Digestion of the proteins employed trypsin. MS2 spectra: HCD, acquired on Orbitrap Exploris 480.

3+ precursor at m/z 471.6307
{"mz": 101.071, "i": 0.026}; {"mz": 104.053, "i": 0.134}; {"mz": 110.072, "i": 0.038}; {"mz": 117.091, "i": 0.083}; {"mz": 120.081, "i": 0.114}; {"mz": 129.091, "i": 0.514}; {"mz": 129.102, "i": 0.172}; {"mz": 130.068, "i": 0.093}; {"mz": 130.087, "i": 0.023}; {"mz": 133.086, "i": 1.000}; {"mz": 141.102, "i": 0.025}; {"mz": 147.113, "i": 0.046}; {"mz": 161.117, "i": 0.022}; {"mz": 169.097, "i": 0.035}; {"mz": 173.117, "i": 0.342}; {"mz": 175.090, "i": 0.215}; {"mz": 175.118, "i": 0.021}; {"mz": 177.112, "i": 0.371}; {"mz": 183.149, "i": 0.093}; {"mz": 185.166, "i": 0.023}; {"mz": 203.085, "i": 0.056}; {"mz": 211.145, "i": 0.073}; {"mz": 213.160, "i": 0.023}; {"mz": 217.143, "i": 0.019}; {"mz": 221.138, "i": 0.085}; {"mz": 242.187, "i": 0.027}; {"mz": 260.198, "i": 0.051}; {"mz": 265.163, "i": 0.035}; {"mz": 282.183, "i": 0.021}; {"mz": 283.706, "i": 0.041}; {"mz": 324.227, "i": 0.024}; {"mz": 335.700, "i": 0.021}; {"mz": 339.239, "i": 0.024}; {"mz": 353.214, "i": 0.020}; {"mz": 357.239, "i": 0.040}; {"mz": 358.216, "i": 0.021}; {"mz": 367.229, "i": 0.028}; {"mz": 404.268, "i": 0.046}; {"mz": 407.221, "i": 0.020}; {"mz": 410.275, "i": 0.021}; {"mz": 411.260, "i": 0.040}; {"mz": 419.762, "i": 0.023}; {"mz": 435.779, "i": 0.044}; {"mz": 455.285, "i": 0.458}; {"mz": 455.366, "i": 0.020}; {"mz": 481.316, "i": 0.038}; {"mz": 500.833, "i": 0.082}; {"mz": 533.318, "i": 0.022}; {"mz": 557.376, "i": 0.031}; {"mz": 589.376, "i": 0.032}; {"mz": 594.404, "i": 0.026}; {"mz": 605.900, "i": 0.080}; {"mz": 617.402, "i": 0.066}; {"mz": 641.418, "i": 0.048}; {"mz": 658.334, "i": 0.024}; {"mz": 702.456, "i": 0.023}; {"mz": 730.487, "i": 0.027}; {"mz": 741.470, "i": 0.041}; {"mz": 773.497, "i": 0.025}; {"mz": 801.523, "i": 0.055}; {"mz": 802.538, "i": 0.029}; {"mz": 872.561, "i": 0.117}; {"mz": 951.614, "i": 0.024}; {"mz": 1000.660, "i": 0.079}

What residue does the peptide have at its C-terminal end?
Lysine (K)

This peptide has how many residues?
13 residues long.

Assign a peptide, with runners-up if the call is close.
1) MAPIKAAIFPLLK (high)

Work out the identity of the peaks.
immonium M = 104.05, immonium F = 120.08, y1-H2O = 129.10, y1-NH3 = 130.09, y1 = 147.11, a2 = 175.09, b2 = 203.09, y2-H2O = 242.19, y2 = 260.20, int. API = 282.18, int. PLL = 324.23, int. PIK = 339.24, int. IFP = 358.22, y11(3+) = 404.27, int. APIK = 410.28, int. PIKAA = 481.32, y9(2+) = 500.83, y10(2+) = 557.38, y11(2+) = 605.90, y5 = 617.40, y12(2+) = 641.42, y6 = 730.49, y7 = 801.52, y8 = 872.56, y9 = 1000.66